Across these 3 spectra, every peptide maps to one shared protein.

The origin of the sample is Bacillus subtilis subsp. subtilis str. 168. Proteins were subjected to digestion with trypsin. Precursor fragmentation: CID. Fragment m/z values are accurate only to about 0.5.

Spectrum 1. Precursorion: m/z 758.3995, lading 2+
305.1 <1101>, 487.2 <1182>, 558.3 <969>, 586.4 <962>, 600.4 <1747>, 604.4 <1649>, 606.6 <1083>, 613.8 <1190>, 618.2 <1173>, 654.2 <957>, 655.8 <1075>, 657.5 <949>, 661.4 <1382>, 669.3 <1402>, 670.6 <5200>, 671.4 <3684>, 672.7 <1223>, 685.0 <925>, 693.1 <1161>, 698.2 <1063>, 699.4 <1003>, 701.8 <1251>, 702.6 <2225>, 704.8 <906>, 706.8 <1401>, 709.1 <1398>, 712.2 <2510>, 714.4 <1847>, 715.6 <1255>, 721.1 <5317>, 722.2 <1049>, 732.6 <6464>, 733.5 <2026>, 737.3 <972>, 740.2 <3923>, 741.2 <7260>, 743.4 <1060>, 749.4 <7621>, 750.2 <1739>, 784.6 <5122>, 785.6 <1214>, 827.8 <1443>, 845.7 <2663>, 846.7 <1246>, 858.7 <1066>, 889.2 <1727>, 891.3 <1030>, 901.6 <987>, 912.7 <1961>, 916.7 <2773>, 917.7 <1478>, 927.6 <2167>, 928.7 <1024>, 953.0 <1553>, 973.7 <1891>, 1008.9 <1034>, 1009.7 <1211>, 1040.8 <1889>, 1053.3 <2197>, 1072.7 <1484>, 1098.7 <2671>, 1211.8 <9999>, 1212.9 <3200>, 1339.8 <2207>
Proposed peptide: IDEELALKWLQTG [very strong, 99%]
Ion assignments: y3 = 305.1, y5 = 604.4, y6 = 732.6, y7 = 845.7, y8 = 916.7, b4 = 487.2, b5 = 600.4, b7 = 784.6, b8 = 912.7, b9 = 1098.7, b10 = 1211.8, b10^2 = 606.6, b11 = 1339.8, b11^2 = 670.6, b12^2 = 721.1, y5-H2O = 586.4, precursor-H2O^2 = 749.4, y6+i = 733.5, b7+i = 785.6, y7+i = 846.7, y8+i = 917.7, b10+i = 1212.9

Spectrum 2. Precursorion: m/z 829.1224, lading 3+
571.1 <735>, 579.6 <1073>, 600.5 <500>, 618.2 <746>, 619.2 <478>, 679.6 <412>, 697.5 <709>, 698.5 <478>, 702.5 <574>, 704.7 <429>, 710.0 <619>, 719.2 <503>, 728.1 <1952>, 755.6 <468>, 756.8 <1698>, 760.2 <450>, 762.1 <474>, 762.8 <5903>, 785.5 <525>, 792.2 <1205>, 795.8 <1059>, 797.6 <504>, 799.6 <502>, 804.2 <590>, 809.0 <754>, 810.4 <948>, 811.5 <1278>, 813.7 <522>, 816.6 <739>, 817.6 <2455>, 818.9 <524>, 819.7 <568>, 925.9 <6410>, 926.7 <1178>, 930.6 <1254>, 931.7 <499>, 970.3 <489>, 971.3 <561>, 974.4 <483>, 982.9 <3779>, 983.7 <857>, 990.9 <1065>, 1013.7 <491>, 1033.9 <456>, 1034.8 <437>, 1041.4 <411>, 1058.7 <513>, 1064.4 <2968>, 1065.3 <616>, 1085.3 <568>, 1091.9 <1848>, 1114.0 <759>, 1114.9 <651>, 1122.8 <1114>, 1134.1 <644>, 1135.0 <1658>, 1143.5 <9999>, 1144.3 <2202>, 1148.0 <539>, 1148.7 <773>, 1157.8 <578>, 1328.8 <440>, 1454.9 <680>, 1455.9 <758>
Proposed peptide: TVGTYNPVAKPAEVKIDEELALK [very strong, 99%]
Ion assignments: y6 = 702.5, y7 = 817.6, y8 = 930.6, y9 = 1058.7, y10 = 1157.8, y12^2 = 679.6, y13 = 1454.9, y13^2 = 728.1, y14^2 = 792.2, y17^2 = 925.9, y18^2 = 982.9, y19^2 = 1064.4, y21^2 = 1143.5, y21^3 = 762.8, y22^3 = 795.8, b12^2 = 600.5, b13 = 1328.8, y8+i = 931.7, y13+i = 1455.9

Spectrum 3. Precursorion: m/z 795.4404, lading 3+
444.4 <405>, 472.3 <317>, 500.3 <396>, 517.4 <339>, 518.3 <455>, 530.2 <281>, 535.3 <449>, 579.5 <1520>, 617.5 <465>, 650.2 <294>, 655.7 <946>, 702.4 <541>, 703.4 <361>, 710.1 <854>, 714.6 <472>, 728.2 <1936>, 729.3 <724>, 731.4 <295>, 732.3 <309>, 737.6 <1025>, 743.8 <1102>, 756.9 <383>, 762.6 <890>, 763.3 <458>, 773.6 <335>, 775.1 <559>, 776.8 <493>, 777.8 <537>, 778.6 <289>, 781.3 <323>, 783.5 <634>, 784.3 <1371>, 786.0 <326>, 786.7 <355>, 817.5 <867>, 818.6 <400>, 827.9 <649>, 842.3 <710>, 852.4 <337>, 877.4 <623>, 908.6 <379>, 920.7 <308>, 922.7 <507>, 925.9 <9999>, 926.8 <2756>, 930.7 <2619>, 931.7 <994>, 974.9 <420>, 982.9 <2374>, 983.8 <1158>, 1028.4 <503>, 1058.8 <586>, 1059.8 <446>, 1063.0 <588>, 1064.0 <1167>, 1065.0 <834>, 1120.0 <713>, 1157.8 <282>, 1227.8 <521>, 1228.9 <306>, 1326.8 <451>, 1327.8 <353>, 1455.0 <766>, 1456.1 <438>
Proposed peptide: VGTYNPVAKPAEVKIDEELALK [very strong, 99%]
Ion assignments: y4 = 444.4, y7 = 817.5, y9 = 1058.8, y10 = 1157.8, y17^2 = 925.9, y18^2 = 982.9, y19^3 = 710.1, y20^3 = 743.8, y21^3 = 762.6, b5 = 535.3, b12 = 1227.8, b13 = 1326.8, b16^2 = 842.3, y20-H2O^3 = 737.6, b5-H2O = 517.4, b5-NH3 = 518.3, b7-NH3 = 714.6, y18^3 or b13-NH3^2 = 655.7, y13^2 or b14^2 = 728.2, y8 or b9 = 930.7, y7+i = 818.6, y9+i = 1059.8, b12+i = 1228.9, b13+i = 1327.8

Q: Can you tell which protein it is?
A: Small ribosomal subunit protein bS16 (rpsP, P21474).

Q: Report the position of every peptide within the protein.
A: TVGTYNPVAKPAEVKIDEELALK (36-58), VGTYNPVAKPAEVKIDEELALK (37-58), IDEELALKWLQTG (51-63).

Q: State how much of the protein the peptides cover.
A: 31%, that is 28 of 90 residues.